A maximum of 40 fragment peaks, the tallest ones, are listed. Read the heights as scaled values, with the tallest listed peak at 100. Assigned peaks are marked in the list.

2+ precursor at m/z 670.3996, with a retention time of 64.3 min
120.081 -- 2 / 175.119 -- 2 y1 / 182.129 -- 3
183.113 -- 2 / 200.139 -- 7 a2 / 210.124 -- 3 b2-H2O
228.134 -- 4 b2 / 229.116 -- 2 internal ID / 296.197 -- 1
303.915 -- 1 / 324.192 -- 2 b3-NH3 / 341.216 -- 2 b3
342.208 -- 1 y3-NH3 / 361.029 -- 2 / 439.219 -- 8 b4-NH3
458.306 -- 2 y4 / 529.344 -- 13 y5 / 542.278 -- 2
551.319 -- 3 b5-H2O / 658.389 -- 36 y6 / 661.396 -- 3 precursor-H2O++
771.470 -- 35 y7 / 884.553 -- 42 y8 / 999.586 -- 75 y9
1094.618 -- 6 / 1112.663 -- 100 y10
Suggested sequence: QVIDLIEAVLAR, 99%
Modifications: none
Theoretical neutral mass: 1338.7871 Da
Mass error: -1.8 ppm
Matched intensity: 95%
Cleavages seen: 8 of 11
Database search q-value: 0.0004
Order taken from the database: Q1-V2, V9-A11

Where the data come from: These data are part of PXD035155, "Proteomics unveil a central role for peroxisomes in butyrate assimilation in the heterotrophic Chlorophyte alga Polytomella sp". The sample was obtained from Polytomella sp. SAG 198.80. The protease here was trypsin. The instrument was Q Exactive HF.